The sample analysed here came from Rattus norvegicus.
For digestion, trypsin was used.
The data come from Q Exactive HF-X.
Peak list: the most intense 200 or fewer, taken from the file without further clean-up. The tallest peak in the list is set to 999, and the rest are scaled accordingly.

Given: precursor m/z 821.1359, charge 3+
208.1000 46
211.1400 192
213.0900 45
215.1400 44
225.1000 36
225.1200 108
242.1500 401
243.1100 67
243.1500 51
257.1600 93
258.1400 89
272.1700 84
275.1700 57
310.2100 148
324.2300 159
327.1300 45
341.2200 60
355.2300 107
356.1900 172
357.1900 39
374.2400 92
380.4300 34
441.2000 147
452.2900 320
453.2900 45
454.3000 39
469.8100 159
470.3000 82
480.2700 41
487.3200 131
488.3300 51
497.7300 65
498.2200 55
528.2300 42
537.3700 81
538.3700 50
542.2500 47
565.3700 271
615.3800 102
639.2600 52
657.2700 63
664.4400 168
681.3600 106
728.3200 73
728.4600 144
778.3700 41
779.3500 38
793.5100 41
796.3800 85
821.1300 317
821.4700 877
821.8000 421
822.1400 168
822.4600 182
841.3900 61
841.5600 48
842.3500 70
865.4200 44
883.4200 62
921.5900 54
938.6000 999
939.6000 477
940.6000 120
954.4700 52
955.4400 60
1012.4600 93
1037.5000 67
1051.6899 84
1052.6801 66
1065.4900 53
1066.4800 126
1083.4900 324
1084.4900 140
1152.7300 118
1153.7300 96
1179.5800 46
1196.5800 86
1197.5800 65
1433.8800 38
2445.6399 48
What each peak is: 275.1700 y2 +QK, 374.2400 y3 +V, 487.3200 y4 +L, 615.3800 y5 +Q, 728.4600 y6 +L, 841.5600 y7 +L, 938.6000 y8 +P, 469.8100 y8++, 1051.6899 y9 +L, 1152.7300 y10 +T, 242.1500 b2 +LQ, 356.1900 b3 +N, 681.3600 b6 +PDL, 796.3800 b7 +D, 883.4200 b8 +S, 1012.4600 b9 +E, 1083.4900 b10 +A, 1196.5800 b11 +L, 257.1600 y2-H2O, 258.1400 y2-NH3, 470.3000 y4-NH3, 921.5900 y8-NH3, 225.1200 b2-NH3, 778.3700 b7-H2O, 779.3500 b7-NH3, 865.4200 b8-H2O, 1065.4900 b10-H2O, 1066.4800 b10-NH3, 821.1300 precursor+++, 215.1400 int. LT, 243.1100 int. QN, 324.2300 int. LPL, 327.1300 int. NPD, 341.2200 int. QLV, 441.2000 int. PDLD, 454.3000 int. LQLV, 528.2300 int. PDLDS, 565.3700 int. PLLQL, 657.2700 int. PDLDSE, 664.4400 int. PLLQLV, 357.1900 b3 isotope, 821.4700 precursor+++ isotope, 821.8000 precursor+++ 2nd isotope, 822.1400 precursor+++ 3rd isotope, 939.6000 y8 isotope, 940.6000 y8 2nd isotope, 1084.4900 b10 isotope, 1153.7300 y10 isotope, 1197.5800 b11 isotope
Leading candidate: LQNPDLDSEALLTLPLLQLVQK 99%
Mods: none | Theoretical neutral mass: 2460.3839 Da | Mass error: +0.8 ppm | Intensity explained: 77% | Organism: Rattus norvegicus | Neutral mass: 2460.386 Da | Order not fixed by the main ion series: L1-Q2, P4-L6, Q21-K22